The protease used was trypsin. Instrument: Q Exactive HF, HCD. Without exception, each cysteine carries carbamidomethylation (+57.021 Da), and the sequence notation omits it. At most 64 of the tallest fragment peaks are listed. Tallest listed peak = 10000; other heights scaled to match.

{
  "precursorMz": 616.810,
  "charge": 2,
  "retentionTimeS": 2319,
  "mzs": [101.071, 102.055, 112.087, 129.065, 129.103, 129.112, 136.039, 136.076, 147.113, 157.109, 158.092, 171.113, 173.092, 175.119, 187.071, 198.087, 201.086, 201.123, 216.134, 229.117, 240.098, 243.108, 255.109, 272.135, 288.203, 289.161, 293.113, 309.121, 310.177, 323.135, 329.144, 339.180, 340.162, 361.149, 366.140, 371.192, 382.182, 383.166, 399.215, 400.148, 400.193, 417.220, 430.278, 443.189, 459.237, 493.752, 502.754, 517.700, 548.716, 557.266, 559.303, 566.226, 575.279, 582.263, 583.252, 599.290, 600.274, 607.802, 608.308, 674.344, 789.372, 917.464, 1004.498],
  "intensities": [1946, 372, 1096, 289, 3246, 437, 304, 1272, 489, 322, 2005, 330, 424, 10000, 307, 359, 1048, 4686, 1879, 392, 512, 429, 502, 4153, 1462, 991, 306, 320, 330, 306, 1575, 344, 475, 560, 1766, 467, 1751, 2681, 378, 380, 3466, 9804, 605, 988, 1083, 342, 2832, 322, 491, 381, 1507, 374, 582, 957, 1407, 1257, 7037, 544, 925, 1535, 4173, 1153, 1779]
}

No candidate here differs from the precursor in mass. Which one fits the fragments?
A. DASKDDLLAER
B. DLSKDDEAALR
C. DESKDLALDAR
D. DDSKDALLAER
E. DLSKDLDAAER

The peptide is DLSKDDEAALR (B).

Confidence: 0.99
Peak labels: 102.06 [imm. E]; 112.09 [imm. R-NH3]; 129.11 [imm. R]; 157.11 [y1-H2O]; 158.09 [y1-NH3]; 175.12 [y1]; 201.12 [a2]; 229.12 [b2]; 288.20 [y2]; 329.14 [b6-NH3^2+]; 430.28 [y4]; 459.24 [y8^2+]; 493.75 [y9-H2O^2+]; 502.75 [y9^2+]; 559.30 [y10^2+]; 607.80 [p-H2O^2+]; 674.34 [y6]; 789.37 [y7]; 917.46 [y8]; 1004.50 [y9]